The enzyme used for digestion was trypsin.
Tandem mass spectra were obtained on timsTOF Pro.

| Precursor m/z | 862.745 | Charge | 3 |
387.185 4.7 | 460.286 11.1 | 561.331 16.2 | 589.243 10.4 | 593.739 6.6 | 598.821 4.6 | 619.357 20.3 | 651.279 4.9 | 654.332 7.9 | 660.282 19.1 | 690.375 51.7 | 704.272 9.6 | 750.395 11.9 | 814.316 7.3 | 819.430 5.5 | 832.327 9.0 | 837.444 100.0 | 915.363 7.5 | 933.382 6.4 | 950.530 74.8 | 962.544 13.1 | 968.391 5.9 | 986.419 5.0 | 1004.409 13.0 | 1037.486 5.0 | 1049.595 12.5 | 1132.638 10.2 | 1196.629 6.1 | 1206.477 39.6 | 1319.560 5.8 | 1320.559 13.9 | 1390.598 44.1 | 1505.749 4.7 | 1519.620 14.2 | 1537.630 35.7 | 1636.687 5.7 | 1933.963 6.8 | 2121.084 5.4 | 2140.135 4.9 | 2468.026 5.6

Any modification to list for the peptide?
Affirmative: oxidation on M15.

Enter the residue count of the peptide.
24 residues long.

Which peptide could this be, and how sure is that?
VSTDGEDQTASDLAM(ox)VLFETATLR (high)

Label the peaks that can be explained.
460.286 → y4
561.331 → y5
690.375 → y6
837.444 → y7
950.530 → y8
1049.595 → y9
1196.629 → y10
598.821 → y10^2
589.243 → b6
704.272 → b7
832.327 → b8
933.382 → b9
1004.409 → b10
1206.477 → b12
1319.560 → b13
1390.598 → b14
1537.630 → b15
1636.687 → b16
819.430 → y7-18
1132.638 → y10-64
814.316 → b8-18
915.363 → b9-18
986.419 → b10-18
1519.620 → b15-18
387.185 → int ASDL

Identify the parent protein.
Endoplasmin (A0A8C7QZM3, Oncorhynchus mykiss), residues 692 to 715 (other genes whose proteins hold it: 6).

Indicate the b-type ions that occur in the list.
b6, b7, b8, b9, b10, b12, b13, b14, b15 and b16.

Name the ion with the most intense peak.
At m/z 837.444: y7, corresponding to the last 7 residues (FETATLR), charge 1+.